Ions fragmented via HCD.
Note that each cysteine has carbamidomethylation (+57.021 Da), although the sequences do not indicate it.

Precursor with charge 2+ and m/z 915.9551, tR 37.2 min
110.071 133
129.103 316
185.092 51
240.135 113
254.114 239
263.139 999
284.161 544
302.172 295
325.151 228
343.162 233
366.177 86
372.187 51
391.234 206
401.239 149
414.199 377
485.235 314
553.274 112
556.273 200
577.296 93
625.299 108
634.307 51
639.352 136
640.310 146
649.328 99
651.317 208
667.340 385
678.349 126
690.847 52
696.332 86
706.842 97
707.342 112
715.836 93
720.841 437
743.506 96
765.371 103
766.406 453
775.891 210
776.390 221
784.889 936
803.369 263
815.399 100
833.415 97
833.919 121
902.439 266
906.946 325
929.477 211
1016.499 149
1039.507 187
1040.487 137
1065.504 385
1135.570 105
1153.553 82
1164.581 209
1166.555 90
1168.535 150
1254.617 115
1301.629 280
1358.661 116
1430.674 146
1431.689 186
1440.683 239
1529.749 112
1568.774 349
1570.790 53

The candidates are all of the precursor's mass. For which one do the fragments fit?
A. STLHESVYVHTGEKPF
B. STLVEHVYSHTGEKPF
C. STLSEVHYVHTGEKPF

Best fit: B

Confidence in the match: almost certain
Fragment annotation:
110.071 immonium H
263.139 y2
284.161 b3-H2O
302.172 b3
366.177 VEH internal
391.234 y3
401.239 b4
577.296 y5
649.328 b6-H2O
651.317 y11 2+
667.340 b6
678.349 y6
706.842 y12-H2O 2+
707.342 y12-H2O 2+ 13C
715.836 y12 2+
720.841 b13 2+
765.371 y13 2+
766.406 b7
775.891 b14-H2O 2+
776.390 b14-H2O 2+ 13C
784.889 b14 2+
815.399 y7
833.415 b15 2+
833.919 b15 2+ 13C
902.439 y8
906.946 prec-H2O 2+
929.477 b8
1016.499 b9
1065.504 y9
1135.570 b10-H2O
1153.553 b10
1164.581 y10
1254.617 b11
1301.629 y11
1430.674 y12
1431.689 y12 13C
1440.683 b13
1529.749 y13
1568.774 b14